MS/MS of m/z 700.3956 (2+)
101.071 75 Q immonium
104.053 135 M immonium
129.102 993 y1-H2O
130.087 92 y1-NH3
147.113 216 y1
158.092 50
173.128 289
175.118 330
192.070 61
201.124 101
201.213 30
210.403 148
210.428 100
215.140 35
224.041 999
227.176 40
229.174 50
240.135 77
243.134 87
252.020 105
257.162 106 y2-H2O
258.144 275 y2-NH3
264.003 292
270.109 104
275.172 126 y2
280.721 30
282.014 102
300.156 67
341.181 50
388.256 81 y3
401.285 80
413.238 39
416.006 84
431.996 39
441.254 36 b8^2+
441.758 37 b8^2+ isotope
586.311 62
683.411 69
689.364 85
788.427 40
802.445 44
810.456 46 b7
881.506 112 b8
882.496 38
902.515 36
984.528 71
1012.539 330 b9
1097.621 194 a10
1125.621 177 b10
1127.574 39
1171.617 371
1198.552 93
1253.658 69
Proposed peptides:
  RINQLANAMLQK (90%)
Matched intensity: 41% | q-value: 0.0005 | From protein: Putative acyl--CoA ligase YdaB (ydaB, P96575) | Species: Bacillus subtilis | Neutral mass: 1398.777 Da | Order not fixed by the main ion series: R1-N7

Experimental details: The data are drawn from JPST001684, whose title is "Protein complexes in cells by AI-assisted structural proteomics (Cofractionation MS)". Source species: Bacillus subtilis subsp. subtilis str. 168. Sample details: strain: 168. Digestion: trypsin. Instrument of acquisition: Q Exactive.